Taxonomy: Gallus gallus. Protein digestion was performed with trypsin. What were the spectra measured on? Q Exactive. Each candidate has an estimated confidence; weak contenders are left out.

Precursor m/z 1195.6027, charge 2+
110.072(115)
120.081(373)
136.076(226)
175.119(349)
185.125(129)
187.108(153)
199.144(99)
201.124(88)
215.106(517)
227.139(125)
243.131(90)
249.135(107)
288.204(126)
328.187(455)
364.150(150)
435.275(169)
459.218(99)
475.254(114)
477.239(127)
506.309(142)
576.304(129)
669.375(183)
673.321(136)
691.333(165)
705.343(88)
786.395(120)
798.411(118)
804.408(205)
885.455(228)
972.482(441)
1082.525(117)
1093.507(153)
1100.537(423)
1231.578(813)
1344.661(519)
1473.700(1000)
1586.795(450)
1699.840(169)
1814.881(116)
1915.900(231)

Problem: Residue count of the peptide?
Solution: Residues: 20.

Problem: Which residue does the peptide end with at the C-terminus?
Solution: The residue is arginine (R).

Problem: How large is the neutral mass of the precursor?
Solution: With 1.00728 as the proton mass, (m/z − 1.00728) × 2 = 2389.191 Da.

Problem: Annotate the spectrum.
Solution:
175.12  y1 +R
288.20  y2 +I
435.28  y3 +F
506.31  y4 +A
669.38  y5 +Y
798.41  y6 +E
885.46  y7 +S
972.48  y8 +S
1100.54  y9 +Q
1231.58  y10 +M
1344.66  y11 +L
1473.70  y12 +E
1586.80  y13 +I
1699.84  y14 +L
1814.88  y15 +D
215.11  b2 +DV
328.19  b3 +L
475.25  b4 +F
576.30  b5 +T
691.33  b6 +D
804.41  b7 +L
1082.53  y9-H2O
673.32  b6-H2O
786.40  b7-H2O
187.11  a2
364.15  internal FTD
120.08  imm F
136.08  imm Y

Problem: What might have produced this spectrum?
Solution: DVLFTDLIELMQSSEYAFIR (confidence 99%)

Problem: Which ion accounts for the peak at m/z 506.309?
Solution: For m/z 506.309, the assignment is y4: the last 4 residues (AFIR), charge 1+.

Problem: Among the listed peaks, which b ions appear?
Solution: b2, b3, b4, b5, b6 and b7.

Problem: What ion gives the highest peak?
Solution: The peak at m/z 1473.700 is y12: the last 12 residues (ELMQSSEYAFIR), charge 1+.